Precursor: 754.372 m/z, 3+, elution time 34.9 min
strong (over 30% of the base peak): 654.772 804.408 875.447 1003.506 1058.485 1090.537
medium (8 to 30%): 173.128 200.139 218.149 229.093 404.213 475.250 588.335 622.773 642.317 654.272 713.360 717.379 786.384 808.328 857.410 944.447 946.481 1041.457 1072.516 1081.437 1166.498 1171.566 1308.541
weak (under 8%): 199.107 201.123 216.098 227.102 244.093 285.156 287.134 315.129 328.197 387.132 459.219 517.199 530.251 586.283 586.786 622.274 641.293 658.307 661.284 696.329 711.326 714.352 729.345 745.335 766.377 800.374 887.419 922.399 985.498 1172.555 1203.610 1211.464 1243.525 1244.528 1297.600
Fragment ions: 218.149 = y2 +AK; 404.213 = y4 +GE; 475.250 = y5 +A; 588.335 = y6 +L; 717.379 = y7 +E; 804.408 = y8 +S; 875.447 = y9 +A; 946.481 = y10 +A; 1003.506 = y11 +G; 1090.537 = y12 +S; 1203.610 = y13 +L; 200.139 = b2 +AK; 328.197 = b4 +GA; 642.317 = b7 +ANE; 713.360 = b8 +A; 887.419 = b10 +SS; 944.447 = b11 +G; 1058.485 = b12 +N; 1171.566 = b13 +L; 586.283 = b13^2; 658.307 = b15^2 +SG; 729.345 = b17^2 +AA; 201.123 = y2-NH3; 985.498 = y11-H2O; 1072.516 = y12-H2O; 696.329 = b8-NH3; 1041.457 = b12-NH3; 1297.600 = b15-H2O; 216.098 = internal-SGA; 244.093 = internal-NE; 285.156 = internal-GNL; 287.134 = internal-SGAA; 315.129 = internal-ANE
Call: AKGAANEASSGNLSGAASELAGEAK - 99%
Mods: none
Formula: C91H153N29O38
Calculated mass: 2260.0931 Da
Explained intensity: 73%
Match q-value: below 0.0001
Source protein: LEA domain protein (SMACR_05938, A0A8S8ZK75)
Position in protein: 204-228
Protein's organism: Sordaria macrospora

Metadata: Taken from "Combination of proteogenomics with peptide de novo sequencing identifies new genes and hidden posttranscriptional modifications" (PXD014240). Organism: Sordaria macrospora. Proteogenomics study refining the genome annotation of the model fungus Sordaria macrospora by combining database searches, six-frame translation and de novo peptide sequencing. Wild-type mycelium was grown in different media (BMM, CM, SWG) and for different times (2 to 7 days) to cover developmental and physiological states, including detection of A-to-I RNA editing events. Sample details: strain: R19027 (wild type); genotype: wild type; genome: PRJNA391581; material: mycelium; time: 7 days; medium: BMM liquid medium; method: trypsin digestion, pH 8. Peptides were produced with trypsin as the protease.